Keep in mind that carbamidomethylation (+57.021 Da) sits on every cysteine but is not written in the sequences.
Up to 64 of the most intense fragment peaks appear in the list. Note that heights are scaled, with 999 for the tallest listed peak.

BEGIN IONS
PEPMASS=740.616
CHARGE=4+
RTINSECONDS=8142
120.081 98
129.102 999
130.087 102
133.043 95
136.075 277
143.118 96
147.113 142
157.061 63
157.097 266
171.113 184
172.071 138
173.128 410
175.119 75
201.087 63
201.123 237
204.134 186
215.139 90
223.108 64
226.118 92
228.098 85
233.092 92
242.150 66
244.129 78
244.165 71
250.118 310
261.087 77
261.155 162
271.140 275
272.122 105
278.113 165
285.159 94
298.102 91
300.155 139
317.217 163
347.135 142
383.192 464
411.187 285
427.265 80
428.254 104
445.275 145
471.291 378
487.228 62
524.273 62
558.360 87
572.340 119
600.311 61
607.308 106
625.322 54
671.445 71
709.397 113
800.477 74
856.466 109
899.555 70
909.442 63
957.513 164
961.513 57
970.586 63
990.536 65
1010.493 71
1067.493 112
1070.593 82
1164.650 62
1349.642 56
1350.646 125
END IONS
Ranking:
1) GVNYSISSACSTSAHCIGHAVELIQLGK (prob. 90%)
Mods: only the fixed ones | Chemical formula: C125H203N37O42S2 | Matched intensity: 36% | Taxon: Proteus mirabilis | Observed mass: 2958.435 Da | Stretches of unproven order: G1-V2, Y4-H19
Annotated peaks: 147.11 is y1, 204.13 is y2, 317.22 is y3, 445.28 is y4, 558.36 is y5, 671.45 is y6, 800.48 is y7, 899.56 is y8, 970.59 is y9, 157.10 is b2, 271.14 is b3, 130.09 is y1-NH3, 427.27 is y4-H2O, 428.25 is y4-NH3, 129.10 is a2, 300.16 is internal-AVE, 133.04 is immonium C(cam), 136.08 is immonium Y

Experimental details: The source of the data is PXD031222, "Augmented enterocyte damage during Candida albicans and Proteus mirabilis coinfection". Organisms in this study: Candida albicans and Proteus mirabilis HI4320. Experimental condition: strain: HI4320; medium: KBM cell culture medium; treatment: none (unconditioned medium); time: 5 h. Proteins were cut into peptides with trypsin. The instrument used was Q Exactive HF.